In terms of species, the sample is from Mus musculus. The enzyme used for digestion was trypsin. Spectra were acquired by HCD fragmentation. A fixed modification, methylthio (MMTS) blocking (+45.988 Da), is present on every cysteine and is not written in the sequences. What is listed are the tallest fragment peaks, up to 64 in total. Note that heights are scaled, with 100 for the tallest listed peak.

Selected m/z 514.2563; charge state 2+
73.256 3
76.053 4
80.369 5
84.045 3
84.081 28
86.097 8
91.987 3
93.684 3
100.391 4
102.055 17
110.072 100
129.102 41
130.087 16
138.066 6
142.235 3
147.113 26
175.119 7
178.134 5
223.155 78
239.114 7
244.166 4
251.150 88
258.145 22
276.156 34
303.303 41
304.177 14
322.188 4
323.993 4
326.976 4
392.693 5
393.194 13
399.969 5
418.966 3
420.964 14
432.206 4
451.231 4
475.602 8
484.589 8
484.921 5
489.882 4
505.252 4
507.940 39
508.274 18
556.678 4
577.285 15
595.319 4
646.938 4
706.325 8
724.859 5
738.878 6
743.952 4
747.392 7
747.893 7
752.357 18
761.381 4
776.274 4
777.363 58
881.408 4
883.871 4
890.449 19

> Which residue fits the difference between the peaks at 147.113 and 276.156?
The match is glutamate (E): gap 129.043, residue mass 129.043.

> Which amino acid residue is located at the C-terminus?
Lysine, written K.

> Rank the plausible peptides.
HLAETAEEK
Certainty: high

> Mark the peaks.
147.113 is y1; 276.156 is y2; 577.285 is y5; 706.325 is y6; 777.363 is y7; 890.449 is y8; 251.150 is b2; 322.188 is b3; 451.231 is b4; 752.357 is b7; 881.408 is b8; 129.102 is y1-H2O; 130.087 is y1-NH3; 258.145 is y2-H2O; 304.177 is b3-H2O; 223.155 is a2; 505.252 is precursor-H2O++; 84.045 is imm(E-H2O); 84.081 is imm(K-NH3); 86.097 is imm(L/I); 102.055 is imm(E); 110.072 is imm(H)

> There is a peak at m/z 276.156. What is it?
The peak at m/z 276.156 comes from y2, that is, the last 2 residues (EK), charge 1+.

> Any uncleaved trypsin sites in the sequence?
No missed cleavages.

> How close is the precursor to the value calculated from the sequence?
-0.1 ppm, based on a calculated m/z of 514.2564.

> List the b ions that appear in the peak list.
b2, b3, b4, b7 and b8.